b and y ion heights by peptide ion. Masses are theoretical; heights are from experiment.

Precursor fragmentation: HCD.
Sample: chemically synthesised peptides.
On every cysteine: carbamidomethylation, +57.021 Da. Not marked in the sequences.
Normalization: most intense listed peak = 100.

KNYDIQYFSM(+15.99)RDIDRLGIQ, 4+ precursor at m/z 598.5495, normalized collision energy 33
[
m/z 136.0744 rel 98 ann imm(Y)
m/z 147.0764 rel 100 ann y1
m/z 260.1605 rel 8 ann y2
m/z 261.1214 rel 4 ann b4++
m/z 381.6927 rel 4 ann b6++
m/z 406.2085 rel 9 ann b3
m/z 463.2243 rel 4 ann b7++
m/z 521.2354 rel 87 ann b4
m/z 543.3067 rel 6 ann y9++
m/z 580.2745 rel 9 ann b9++
m/z 586.3671 rel 13 ann y5
m/z 616.8244 rel 8 ann y10++
m/z 634.3195 rel 41 ann b5
m/z 660.3405 rel 45 ann y11++
m/z 701.3940 rel 9 ann y6
m/z 711.3458 rel 6 ann b17+++
m/z 733.8746 rel 62 ann y12++
m/z 749.0405 rel 4 ann b18+++
m/z 762.3781 rel 23 ann b6
m/z 815.4063 rel 72 ann y13++
m/z 879.4356 rel 8 ann y14++
m/z 925.4414 rel 4 ann b7
]

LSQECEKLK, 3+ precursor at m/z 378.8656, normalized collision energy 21
[
m/z 147.1128 rel 3 ann y1
m/z 201.1234 rel 6 ann b2
m/z 260.1969 rel 1 ann y2
m/z 388.2918 rel 2 ann y3
m/z 403.7075 rel 2 ann y6++
m/z 467.7368 rel 16 ann y7++
m/z 511.2528 rel 100 ann y8++
m/z 517.3344 rel 1 ann y4
m/z 677.3651 rel 3 ann y5
m/z 806.4077 rel 7 ann y6
m/z 875.3928 rel 1 ann b7
]

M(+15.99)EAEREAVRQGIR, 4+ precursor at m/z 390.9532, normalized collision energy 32
[
m/z 175.1190 rel 24 ann y1
m/z 288.2030 rel 2 ann y2
m/z 315.1957 rel 6 ann y5++
m/z 345.2245 rel 14 ann y3
m/z 362.2160 rel 21 ann y9+++
m/z 364.7299 rel 19 ann y6++
m/z 400.2485 rel 31 ann y7++
m/z 405.2302 rel 33 ann y10+++
m/z 428.9092 rel 100 ann y11+++
m/z 464.7698 rel 24 ann y8++
m/z 471.9234 rel 39 ann y12+++
m/z 473.2831 rel 19 ann y4
]

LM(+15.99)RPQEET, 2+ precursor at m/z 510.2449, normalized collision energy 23
[
m/z 120.0655 rel 18 ann y1
m/z 249.1081 rel 7 ann y2
m/z 261.1267 rel 9 ann b2
m/z 386.1945 rel 13 ann b6++
m/z 417.2278 rel 16 ann b3
m/z 450.7158 rel 100 ann b7++
m/z 603.2620 rel 13 ann y5
m/z 642.3392 rel 20 ann b5
m/z 759.3632 rel 15 ann y6
m/z 771.3818 rel 27 ann b6
m/z 900.4244 rel 27 ann b7
m/z 906.3986 rel 7 ann y7
]

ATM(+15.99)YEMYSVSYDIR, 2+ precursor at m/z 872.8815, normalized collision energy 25
[
m/z 173.0921 rel 3 ann b2
m/z 175.1190 rel 18 ann y1
m/z 288.2030 rel 44 ann y2
m/z 320.1275 rel 37 ann b3
m/z 403.2299 rel 16 ann y3
m/z 483.1908 rel 7 ann b4
m/z 566.2933 rel 12 ann y4
m/z 612.2334 rel 34 ann b5
m/z 653.3253 rel 79 ann y5
m/z 743.2739 rel 21 ann b6
m/z 752.3937 rel 20 ann y6
m/z 786.8391 rel 19 ann y12++
m/z 839.4258 rel 100 ann y7
m/z 906.3372 rel 20 ann b7
m/z 1002.4891 rel 90 ann y8
m/z 1092.4376 rel 8 ann b9
m/z 1133.5295 rel 76 ann y9
m/z 1262.5721 rel 57 ann y10
m/z 1425.6355 rel 52 ann y11
]

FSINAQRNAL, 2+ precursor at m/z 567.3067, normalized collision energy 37
[
m/z 132.1019 rel 4 ann y1
m/z 203.1390 rel 2 ann y2
m/z 235.1077 rel 25 ann b2
m/z 462.2347 rel 1 ann b4
m/z 473.2831 rel 12 ann y4
m/z 601.3416 rel 23 ann y5
m/z 672.3787 rel 44 ann y6
m/z 786.4217 rel 100 ann y7
m/z 817.4315 rel 2 ann b7
m/z 899.5057 rel 35 ann y8
m/z 931.4744 rel 4 ann b8
m/z 986.5378 rel 31 ann y9
]